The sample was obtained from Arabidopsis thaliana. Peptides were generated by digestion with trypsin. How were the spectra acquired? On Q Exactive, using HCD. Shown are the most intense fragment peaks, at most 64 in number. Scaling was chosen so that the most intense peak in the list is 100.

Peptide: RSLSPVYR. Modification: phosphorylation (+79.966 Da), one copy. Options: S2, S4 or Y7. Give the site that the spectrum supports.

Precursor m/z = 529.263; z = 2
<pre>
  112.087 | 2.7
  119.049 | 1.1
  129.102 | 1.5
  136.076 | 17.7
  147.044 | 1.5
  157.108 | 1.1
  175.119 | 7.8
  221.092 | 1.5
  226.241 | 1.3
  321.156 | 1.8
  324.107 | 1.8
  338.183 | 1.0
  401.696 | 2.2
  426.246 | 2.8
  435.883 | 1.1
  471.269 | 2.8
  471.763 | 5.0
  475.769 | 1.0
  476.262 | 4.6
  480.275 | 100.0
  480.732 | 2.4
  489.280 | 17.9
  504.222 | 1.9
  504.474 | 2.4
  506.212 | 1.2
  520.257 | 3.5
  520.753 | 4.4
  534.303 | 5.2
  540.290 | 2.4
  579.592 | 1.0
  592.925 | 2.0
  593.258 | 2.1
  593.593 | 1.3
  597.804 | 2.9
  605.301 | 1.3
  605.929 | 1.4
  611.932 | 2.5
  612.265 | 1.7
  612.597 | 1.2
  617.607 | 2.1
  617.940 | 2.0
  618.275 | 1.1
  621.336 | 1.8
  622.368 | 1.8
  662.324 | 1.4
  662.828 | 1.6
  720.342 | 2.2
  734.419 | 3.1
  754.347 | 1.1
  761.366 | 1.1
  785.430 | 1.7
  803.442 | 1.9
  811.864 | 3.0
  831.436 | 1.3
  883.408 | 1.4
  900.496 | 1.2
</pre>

Fits S2, not S4: b2 at 324.107, y5 at 621.336 and y6 at 734.419. The observation of y4 at 534.303, b6 at 720.342 and y6 at 734.419 is consistent with S2 and inconsistent with Y7. The modification is located at S2, i.e. RS(ph)LSPVYR.

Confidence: confident
Interpreted peaks: [(112.087, "R-NH3 immonium"), (136.076, "Y immonium"), (157.108, "y1-H2O"), (175.119, "y1"), (321.156, "y2-NH3"), (324.107, "b2"), (338.183, "y2"), (426.246, "b4-H3PO4"), (480.275, "precursor-H3PO4^2"), (506.212, "b4-H2O"), (520.257, "precursor-H2O^2"), (520.753, "precursor-NH3^2"), (534.303, "y4"), (621.336, "y5"), (622.368, "b6-H3PO4"), (720.342, "b6"), (734.419, "y6"), (785.430, "b7-H3PO4"), (803.442, "y7-H3PO4"), (883.408, "b7")]